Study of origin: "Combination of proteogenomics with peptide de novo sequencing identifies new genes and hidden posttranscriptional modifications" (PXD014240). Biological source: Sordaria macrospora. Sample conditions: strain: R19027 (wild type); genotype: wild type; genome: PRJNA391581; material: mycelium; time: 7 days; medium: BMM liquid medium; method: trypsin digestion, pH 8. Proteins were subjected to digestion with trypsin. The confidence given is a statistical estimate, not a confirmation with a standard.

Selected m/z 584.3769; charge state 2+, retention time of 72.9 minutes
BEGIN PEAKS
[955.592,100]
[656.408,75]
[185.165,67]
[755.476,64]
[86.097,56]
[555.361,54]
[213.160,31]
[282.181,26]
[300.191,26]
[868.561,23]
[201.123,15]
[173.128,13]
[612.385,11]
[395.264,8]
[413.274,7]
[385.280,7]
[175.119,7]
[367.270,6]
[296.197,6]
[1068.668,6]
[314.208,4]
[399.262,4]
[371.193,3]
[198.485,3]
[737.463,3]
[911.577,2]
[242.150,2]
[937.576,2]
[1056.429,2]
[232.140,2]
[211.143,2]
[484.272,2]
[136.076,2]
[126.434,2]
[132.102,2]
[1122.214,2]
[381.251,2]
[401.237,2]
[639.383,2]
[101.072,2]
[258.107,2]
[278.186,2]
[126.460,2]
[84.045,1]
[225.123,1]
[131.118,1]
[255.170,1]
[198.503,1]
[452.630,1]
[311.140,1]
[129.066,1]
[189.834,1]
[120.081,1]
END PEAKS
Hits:
1. VLSLVTPILGR (0.99)
Modifications: none
Formula: C54H98N14O14
Precursor error: +0.5 ppm
Explained intensity: 91%
Bond coverage: 8 of 10
From protein: Luciferase-like domain-containing protein (SMACR_08553, A0A8S9A1G6)
Organism: Sordaria macrospora
Precursor neutral mass: 1166.739 Da
Order taken from the database: P7-L9
Marked peaks: 955.592 (y9), 656.408 (y6), 185.165 (a2), 755.476 (y7), 86.097 (Imm-L/I), 555.361 (y5), 213.160 (b2), 282.181 (b3-H2O), 300.191 (b3), 868.561 (y8), 201.123 (internal-LS), 173.128 (internal-LS-CO), 395.264 (b4-H2O), 413.274 (b4), 385.280 (a4), 175.119 (y1), 296.197 (internal-LSL-H2O), 1068.668 (y10), 314.208 (internal-LSL), 737.463 (y7-H2O), 937.576 (y9-H2O), 232.140 (y2), 211.143 (internal-PI), 381.251 (internal-PILG), 401.237 (internal-SLVT), 639.383 (y6-NH3), 278.186 (y5++)